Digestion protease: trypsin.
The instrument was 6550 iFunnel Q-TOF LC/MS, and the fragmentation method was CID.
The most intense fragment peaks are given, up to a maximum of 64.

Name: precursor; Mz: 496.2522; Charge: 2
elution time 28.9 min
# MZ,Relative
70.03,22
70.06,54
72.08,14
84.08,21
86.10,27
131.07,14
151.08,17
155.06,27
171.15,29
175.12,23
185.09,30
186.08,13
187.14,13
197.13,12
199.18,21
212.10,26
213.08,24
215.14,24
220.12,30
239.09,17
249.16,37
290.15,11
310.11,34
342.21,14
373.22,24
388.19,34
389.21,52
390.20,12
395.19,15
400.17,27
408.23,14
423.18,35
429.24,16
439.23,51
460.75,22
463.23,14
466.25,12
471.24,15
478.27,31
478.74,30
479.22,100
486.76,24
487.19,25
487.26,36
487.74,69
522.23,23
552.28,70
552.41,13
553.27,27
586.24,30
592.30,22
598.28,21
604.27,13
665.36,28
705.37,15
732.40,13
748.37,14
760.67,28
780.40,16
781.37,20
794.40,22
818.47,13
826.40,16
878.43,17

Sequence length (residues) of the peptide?
It contains 8 residues.

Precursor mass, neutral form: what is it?
990.490 Da, found by subtracting 1.00728 from the m/z and multiplying the difference by 2.

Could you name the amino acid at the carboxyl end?
It is arginine (R).

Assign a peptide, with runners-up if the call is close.
NPDLYVDR
Reliability: 0.90

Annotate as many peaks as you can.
{"P immonium": 70.06, "V immonium": 72.08, "L/I immonium": 86.10, "b2": 212.10, "b3-17": 310.11, "y3": 389.21, "b4-17": 423.18, "y7^2": 439.23, "precursor-17^2": 487.74, "y4": 552.28, "y5": 665.36, "y6": 780.40}